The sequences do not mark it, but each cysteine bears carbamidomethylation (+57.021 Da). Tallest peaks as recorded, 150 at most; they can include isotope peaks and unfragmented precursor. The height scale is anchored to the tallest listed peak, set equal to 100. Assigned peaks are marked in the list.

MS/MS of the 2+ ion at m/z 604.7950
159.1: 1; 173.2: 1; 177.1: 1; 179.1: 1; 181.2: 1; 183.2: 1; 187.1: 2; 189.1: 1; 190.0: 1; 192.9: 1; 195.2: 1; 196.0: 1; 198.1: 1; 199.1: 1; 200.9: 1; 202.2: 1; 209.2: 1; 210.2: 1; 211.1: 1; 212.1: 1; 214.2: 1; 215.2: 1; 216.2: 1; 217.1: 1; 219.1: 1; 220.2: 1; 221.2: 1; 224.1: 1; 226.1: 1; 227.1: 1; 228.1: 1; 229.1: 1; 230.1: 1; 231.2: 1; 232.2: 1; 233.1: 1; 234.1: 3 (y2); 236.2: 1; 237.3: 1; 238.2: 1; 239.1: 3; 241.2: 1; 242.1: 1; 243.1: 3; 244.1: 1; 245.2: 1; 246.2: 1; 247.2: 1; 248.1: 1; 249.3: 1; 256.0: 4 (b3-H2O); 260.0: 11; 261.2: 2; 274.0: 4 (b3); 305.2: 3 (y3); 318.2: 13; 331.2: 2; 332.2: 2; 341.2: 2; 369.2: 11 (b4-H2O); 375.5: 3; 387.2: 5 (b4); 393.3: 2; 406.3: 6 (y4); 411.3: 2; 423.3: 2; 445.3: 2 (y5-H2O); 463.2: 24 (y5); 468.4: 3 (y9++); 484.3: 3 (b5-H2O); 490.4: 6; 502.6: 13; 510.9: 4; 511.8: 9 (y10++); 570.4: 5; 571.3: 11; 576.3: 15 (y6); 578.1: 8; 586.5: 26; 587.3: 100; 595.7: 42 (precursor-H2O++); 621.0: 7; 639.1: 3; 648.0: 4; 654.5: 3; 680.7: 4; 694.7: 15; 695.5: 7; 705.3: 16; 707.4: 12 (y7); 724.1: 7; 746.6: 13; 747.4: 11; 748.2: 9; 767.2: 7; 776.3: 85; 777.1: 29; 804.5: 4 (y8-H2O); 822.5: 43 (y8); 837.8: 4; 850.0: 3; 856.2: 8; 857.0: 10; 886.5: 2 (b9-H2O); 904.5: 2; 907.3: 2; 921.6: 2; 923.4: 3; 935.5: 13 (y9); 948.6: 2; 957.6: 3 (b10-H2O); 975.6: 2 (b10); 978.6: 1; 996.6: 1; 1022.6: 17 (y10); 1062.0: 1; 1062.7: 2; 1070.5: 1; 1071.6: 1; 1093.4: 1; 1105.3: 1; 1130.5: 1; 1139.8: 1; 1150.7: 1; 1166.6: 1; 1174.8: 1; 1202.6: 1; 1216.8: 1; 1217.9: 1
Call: DASIDMLGTASK, 99%
Monoisotopic mass: 1207.5755 Da | Explained intensity: 31% | Bond coverage: 9 of 11 | Species: Staphylococcus aureus | Neutral mass: 1207.575 Da | Residues the ladder does not order: D1-A2, S11-K12

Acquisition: Organism(s): Staphylococcus aureus subsp. aureus str. Newman. Sample details: strain: Newman; material: cells; medium: chemically defined medium without methionine; treatment: methionine addition after methionine deprivation; dose: 10 mM methionine. Cleavage enzyme: trypsin. The fragment scans are low resolution (about ±0.5 m/z).